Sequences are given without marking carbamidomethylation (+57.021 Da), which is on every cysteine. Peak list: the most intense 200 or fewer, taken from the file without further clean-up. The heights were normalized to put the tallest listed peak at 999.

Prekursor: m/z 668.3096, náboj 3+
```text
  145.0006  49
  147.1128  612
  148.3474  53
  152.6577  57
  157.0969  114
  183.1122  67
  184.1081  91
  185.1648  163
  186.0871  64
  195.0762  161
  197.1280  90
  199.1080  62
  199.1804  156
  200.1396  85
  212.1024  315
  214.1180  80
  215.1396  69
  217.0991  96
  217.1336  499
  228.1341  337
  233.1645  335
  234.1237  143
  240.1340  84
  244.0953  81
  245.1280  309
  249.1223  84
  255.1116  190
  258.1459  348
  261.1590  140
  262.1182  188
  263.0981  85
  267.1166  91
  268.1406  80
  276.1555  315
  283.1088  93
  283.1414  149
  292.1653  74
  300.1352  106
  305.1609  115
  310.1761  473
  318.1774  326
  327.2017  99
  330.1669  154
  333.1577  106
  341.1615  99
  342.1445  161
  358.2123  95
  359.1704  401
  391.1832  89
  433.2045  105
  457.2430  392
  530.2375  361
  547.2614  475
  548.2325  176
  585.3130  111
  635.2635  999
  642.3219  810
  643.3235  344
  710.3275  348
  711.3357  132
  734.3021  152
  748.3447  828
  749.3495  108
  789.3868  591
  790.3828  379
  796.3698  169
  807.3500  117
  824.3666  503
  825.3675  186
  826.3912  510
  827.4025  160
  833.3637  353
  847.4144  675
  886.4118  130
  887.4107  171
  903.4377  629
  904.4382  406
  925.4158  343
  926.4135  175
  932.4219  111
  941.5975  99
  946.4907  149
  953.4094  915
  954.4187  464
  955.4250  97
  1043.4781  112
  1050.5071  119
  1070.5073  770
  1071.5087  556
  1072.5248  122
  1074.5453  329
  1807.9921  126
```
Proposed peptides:
- QRFDYNEFNFGGAFYK: almost certain
Calculated mass: 2001.9010 Da | Intensity explained: 41% | Bond coverage: 11 of 15 | Measured neutral mass: 2001.907 Da
Assigned peaks:
mz,ion
953.4094,b7
642.3219,y6
903.4377,y8
147.1128,y1
789.3868,y7
824.3666,b6
547.2614,b4
310.1761,y2
954.4187,b7 isotope
904.4382,y8 isotope
457.2430,y3
530.2375,b4-NH3
710.3275,b5
643.3235,y6 isotope
925.4158,a7
262.1182,FGG internal
825.3675,b6 isotope
926.4135,a7 isotope
796.3698,a6
711.3357,b5 isotope
886.4118,y8-NH3
1050.5071,y9
807.3500,b6-NH3
585.3130,y5
333.1577,FGGA internal
955.4250,b7 2nd isotope
268.1406,b2-NH3
292.1653,y2-H2O
186.0871,GGA internal

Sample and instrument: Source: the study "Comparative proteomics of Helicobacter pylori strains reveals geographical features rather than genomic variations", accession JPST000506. Experimental condition: organism: Helicobacter pylori. Digestion enzyme: trypsin.